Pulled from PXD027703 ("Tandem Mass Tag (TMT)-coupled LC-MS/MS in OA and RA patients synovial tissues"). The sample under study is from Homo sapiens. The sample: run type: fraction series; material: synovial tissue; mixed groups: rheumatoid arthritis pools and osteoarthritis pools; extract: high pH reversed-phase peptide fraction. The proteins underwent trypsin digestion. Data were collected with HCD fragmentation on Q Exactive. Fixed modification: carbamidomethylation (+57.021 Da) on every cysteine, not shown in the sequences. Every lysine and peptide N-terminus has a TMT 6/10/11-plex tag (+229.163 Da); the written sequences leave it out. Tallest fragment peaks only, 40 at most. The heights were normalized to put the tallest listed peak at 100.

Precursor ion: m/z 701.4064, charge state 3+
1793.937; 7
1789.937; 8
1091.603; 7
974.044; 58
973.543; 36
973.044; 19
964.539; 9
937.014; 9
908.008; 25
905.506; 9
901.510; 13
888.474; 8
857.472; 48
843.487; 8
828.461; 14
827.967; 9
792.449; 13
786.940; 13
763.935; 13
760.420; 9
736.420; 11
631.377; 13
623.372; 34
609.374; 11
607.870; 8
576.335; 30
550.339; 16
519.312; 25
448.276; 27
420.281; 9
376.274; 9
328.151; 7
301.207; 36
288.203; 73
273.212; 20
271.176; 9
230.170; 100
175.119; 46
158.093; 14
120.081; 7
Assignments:
- immonium F, 120.08
- y1-NH3, 158.09
- y1, 175.12
- whole tag, 230.17
- y2-NH3, 271.18
- a1, 273.21
- y2, 288.20
- b1, 301.21
- internal PET, 328.15
- a2, 420.28
- b2, 448.28
- b3, 519.31
- b4, 576.34
- y8++, 607.87
- b8++, 623.37
- y5, 631.38
- b10++, 736.42
- b6, 760.42
- y11++, 763.94
- b11++, 786.94
- y12++, 792.45
- y13++, 827.97
- b12++, 843.49
- y7, 857.47
- b7, 888.47
- y14++, 901.51
- b13++, 908.01
- b14++, 964.54
Possible sequences:
1. AFAGPSQKPETIELR - secure
Monoisotopic mass: 2101.1937 Da; Error: +1.7 ppm; Intensity explained: 76%; Protein match: Thrombospondin-4 (THBS4, P35443); Protein positions: 159-173; Taxon: Homo sapiens